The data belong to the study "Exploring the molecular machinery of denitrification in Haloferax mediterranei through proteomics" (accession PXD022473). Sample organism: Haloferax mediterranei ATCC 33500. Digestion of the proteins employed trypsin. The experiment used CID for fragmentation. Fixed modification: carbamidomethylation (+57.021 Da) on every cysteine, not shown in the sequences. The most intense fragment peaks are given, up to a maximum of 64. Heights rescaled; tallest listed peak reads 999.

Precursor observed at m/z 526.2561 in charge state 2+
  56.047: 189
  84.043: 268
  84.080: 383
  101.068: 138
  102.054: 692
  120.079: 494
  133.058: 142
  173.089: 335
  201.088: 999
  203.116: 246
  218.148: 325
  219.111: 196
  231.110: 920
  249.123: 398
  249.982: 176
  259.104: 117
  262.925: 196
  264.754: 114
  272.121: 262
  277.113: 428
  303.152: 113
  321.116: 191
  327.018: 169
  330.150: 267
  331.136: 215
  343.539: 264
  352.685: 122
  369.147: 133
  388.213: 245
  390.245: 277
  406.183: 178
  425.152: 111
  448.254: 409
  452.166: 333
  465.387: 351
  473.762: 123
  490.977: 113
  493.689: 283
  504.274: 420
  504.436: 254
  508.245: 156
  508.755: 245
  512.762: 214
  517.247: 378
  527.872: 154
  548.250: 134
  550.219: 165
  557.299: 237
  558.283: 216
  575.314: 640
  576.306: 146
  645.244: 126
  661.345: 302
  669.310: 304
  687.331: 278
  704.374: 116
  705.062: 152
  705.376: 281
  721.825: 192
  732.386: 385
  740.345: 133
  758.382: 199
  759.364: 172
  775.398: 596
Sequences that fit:
* EFAEADKAK[+43.0058], probability 45%
* EFAEADK[+43.0058]AK, probability 40%
Positional isomers that this scan does not fully resolve.
Species: Haloferax mediterranei
Precursor neutral mass: 1050.498 Da
Ion assignments for the leading candidate:
  56.047: 189 "?"
  84.043: 268 "?"
  84.080: 383 "imm K-NH3"
  101.068: 138 "?"
  102.054: 692 "a1"
  120.079: 494 "imm F"
  133.058: 142 "?"
  173.089: 335 "y1-NH3"
  201.088: 999 "?"
  203.116: 246 "?"
  218.148: 325 "?"
  219.111: 196 "?"
  231.110: 920 "?"
  249.123: 398 "a2"
  249.982: 176 "?"
  259.104: 117 "b2-H2O"
  262.925: 196 "?"
  264.754: 114 "?"
  272.121: 262 "?"
  277.113: 428 "b2"
  303.152: 113 "?"
  321.116: 191 "?"
  327.018: 169 "?"
  330.150: 267 "b3-H2O"
  331.136: 215 "?"
  343.539: 264 "?"
  352.685: 122 "y6++"
  369.147: 133 "?"
  388.213: 245 "?"
  390.245: 277 "?"
  406.183: 178 "?"
  425.152: 111 "?"
  448.254: 409 "?"
  452.166: 333 "?"
  465.387: 351 "?"
  473.762: 123 "?"
  490.977: 113 "?"
  493.689: 283 "?"
  504.274: 420 "y4"
  504.436: 254 "?"
  508.245: 156 "?"
  508.755: 245 "?"
  512.762: 214 "?"
  517.247: 378 "prec-H2O++"
  527.872: 154 "?"
  548.250: 134 "?"
  550.219: 165 "?"
  557.299: 237 "y5-H2O"
  558.283: 216 "y5-NH3"
  575.314: 640 "y5"
  576.306: 146 "?"
  645.244: 126 "b6-H2O"
  661.345: 302 "?"
  669.310: 304 "?"
  687.331: 278 "y6-NH3"
  704.374: 116 "?"
  705.062: 152 "?"
  705.376: 281 "?"
  721.825: 192 "?"
  732.386: 385 "?"
  740.345: 133 "?"
  758.382: 199 "y7-NH3"
  759.364: 172 "?"
  775.398: 596 "y7"